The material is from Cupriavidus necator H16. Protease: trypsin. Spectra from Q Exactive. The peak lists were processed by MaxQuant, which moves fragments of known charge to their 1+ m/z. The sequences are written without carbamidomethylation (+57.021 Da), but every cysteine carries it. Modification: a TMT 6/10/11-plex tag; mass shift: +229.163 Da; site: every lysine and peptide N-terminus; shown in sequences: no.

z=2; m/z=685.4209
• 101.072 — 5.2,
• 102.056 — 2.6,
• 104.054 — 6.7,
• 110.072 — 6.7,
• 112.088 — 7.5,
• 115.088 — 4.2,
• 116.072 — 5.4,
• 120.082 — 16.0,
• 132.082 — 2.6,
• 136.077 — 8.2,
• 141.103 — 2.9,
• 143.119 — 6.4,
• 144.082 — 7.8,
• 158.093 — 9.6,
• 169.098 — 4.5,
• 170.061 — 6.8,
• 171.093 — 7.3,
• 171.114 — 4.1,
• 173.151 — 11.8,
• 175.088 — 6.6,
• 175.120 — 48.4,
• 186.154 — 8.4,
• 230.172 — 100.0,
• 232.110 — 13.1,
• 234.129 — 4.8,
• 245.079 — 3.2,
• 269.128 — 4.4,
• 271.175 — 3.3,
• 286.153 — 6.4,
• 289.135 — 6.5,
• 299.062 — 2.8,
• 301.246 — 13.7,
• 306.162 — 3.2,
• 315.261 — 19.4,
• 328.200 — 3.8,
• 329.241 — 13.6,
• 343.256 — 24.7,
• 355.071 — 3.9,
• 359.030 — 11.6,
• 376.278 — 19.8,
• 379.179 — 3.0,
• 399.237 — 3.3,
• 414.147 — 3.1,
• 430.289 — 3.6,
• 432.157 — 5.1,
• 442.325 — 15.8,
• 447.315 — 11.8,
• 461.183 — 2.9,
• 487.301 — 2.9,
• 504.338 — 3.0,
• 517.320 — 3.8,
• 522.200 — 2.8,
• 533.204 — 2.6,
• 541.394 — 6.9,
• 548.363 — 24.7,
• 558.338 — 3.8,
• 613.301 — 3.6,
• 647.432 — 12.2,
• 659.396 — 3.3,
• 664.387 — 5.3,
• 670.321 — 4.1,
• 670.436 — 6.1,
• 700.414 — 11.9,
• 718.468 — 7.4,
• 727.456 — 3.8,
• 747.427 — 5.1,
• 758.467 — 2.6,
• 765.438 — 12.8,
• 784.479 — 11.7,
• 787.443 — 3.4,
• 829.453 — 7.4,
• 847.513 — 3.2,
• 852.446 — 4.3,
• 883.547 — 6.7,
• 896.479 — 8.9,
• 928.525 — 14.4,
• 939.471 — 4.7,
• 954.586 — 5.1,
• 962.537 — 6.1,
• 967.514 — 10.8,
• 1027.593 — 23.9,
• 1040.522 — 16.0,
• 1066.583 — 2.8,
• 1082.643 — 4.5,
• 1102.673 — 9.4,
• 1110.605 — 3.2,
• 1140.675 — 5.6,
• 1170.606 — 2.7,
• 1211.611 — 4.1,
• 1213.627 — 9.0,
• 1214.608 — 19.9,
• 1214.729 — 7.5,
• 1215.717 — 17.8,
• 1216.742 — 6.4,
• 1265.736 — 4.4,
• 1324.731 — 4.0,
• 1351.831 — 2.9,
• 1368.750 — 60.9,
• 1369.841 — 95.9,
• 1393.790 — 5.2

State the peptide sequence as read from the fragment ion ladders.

Charge 2+ and m/z 685.4209 put the neutral mass of the precursor at 1368.827 Da.

y ions, from the C-terminus, starting at water plus a proton (19.018):
y1 175.120: +156.102 = R
y 487.301: +312.181 = an unassigned stretch
y 700.414: +213.113 = a gap, perhaps G + R, or N + V
y 829.453: +129.039 = E
y 928.525: +99.072 = V
y 1027.593: +99.068 = V
End of the y ladder to MH+: 342.24 = L/I with the terminal +229.16

b series, N-terminal end first, starting from the mass of a proton (1.007):
b1 343.256: +342.249 = L/I with the terminal +229.16
b2 442.325: +99.069 = V
b3 541.394: +99.069 = V
b4 670.436: +129.042 = E
b5 727.456: +57.020 = G
b6 784.479: +57.023 = G
b7 883.547: +99.068 = V
b8 954.586: +71.039 = A
b 1082.643: +128.057 = a gap, perhaps Q, or A + G
From the final b ion to the whole peptide (MH+ minus water): 269.18 = a gap, perhaps L/I + R

Across the two ladders, b 1082.643 to the complement of y 175.120: 113.08 = L/I

From these steps alone: LVVEGGVA<gap 128.057>LR. L stands for leucine or isoleucine, which have the same mass.

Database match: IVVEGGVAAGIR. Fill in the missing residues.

128.057 = AG (calculated 128.059)
The peptide's calculated mass is 1368.829 Da.

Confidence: near certain
Fragment ions: 102.056 [imm(E)], 112.088 [imm(R-NH3)], 158.093 [y1-NH3], 175.120 [y1], 230.172 [intact tag], 271.175 [y2-NH3], 315.261 [a1], 328.200 [y3-NH3], 343.256 [b1], 399.237 [y4-NH3], 442.325 [b2], 487.301 [y5], 541.394 [b3], 670.436 [b4], 700.414 [y8], 727.456 [b5], 784.479 [b6], 829.453 [y9], 883.547 [b7], 928.525 [y10], 954.586 [b8], 1027.593 [y11], 1082.643 [b10], 1369.841 [prec]